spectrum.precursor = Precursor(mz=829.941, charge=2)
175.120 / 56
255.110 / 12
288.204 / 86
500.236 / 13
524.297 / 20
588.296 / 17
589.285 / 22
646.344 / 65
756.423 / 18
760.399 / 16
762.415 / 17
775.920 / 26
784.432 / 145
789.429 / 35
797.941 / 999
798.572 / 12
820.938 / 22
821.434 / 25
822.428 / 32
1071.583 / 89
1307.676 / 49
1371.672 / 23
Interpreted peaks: 175.120 -> y1 | 288.204 -> y2 | 760.399 -> y7 | 1071.583 -> y10 | 756.423 -> y14²⁺ | 588.296 -> b5 | 1371.672 -> b13 | 255.110 -> b3-CH4SO | 524.297 -> b5-CH4SO | 1307.676 -> b13-CH4SO | 797.941 -> p-CH4SO²⁺ | 820.938 -> p-H2O²⁺ | 821.434 -> p-NH3²⁺
Proposed sequence: M[+15.9949]GNLRPLTGTQGEIR [90%]
Mods: oxidation on M1; Formula: C68H119N23O23S; Share of listed intensity explained: 80%; Backbone bonds with an ion: 5 of 14; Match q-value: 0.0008; Measured neutral mass: 1657.867 Da

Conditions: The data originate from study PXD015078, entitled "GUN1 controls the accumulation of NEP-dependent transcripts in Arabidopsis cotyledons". The sample originates from Arabidopsis thaliana. Experimental condition: strain: Col-0; genotype: wild type; material: seedlings (cotyledons); treatment: lincomycin; time: 6 days after sowing; extract: soluble protein fraction. Protein cleavage by trypsin. Acquired on Q Exactive.